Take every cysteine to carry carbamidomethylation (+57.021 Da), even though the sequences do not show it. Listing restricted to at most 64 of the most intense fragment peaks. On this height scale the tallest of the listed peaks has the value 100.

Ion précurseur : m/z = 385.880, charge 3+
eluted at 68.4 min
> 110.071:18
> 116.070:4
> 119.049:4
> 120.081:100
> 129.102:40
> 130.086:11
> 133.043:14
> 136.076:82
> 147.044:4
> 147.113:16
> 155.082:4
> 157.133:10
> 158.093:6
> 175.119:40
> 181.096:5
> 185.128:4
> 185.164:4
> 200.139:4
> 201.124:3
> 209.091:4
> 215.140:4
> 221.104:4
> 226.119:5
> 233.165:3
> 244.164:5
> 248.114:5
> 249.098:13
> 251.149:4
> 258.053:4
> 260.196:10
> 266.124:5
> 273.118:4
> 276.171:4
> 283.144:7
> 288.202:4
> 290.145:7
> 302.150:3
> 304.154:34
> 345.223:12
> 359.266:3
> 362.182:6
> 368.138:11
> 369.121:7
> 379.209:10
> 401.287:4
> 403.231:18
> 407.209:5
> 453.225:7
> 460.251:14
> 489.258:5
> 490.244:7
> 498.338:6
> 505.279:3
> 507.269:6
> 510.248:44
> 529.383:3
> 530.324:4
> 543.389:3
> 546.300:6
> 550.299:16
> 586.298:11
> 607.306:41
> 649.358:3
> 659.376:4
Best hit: QHIQVFIDR
Estimated confidence: 0.99
Mods: none
Formula: C52H82N16O14
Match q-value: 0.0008
Protein: ATP-binding cassette sub-family F member 3 (Abcf3, Q8K268)
Taxon: Mus musculus
Observed mass: 1154.618 Da
Annotated peaks: Imm-F (120.081), y1 (175.119), Imm-H (110.071), y3 (403.231), y4 (550.299), b2-NH3 (249.098), b3 (379.209), y2 (290.145), b4-NH3 (490.244), y1-NH3 (158.093), b3-NH3 (362.182), b4 (507.269), b2 (266.124), b2-H2O (248.114), b4-H2O (489.258), y2-NH3 (273.118), y8-H2O++ (505.279), y5 (649.358)

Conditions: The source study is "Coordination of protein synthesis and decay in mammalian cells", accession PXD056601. Species: Mus musculus. Protease used: trypsin. MS2 spectra: HCD, acquired on Orbitrap Exploris 480.